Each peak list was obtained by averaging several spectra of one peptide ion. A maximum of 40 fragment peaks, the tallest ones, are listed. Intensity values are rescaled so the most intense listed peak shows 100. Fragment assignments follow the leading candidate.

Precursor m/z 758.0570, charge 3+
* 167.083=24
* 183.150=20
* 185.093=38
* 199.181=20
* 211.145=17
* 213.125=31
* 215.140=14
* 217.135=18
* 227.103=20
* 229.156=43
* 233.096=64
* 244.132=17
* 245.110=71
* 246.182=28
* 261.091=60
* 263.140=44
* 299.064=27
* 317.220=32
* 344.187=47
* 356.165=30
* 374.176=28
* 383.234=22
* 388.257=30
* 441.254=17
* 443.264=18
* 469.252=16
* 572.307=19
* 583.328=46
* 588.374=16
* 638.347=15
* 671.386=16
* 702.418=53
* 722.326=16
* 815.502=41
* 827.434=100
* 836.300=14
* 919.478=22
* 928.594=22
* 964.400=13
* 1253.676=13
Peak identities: y2 +VK = 246.182 | y3 +A = 317.220 | y4 +A = 388.257 | y6 +SL = 588.374 | y7 +N = 702.418 | y8 +L = 815.502 | y9 +L = 928.594 | b2 +EM = 261.091 | b3 +L = 374.176 | y2-17 = 229.156 | b3-18 = 356.165 | b4-18 = 469.252 | a2 = 233.096
Ranked matches:
1. EMLIADGID(+45.99)PNELLNSLAAVK (0.90)
Mods: methylthio (MMTS) blocking on D9 | Molecular formula: C98H166N24O33S2 | Theoretical neutral mass: 2271.1491 Da | Explained intensity: 38% | Bonds covered: 9 of 20 | Protein: DNA-binding protein H-NS (hns, P0ACF8)

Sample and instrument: Sample organism: Escherichia coli. The method of fragmentation was HCD.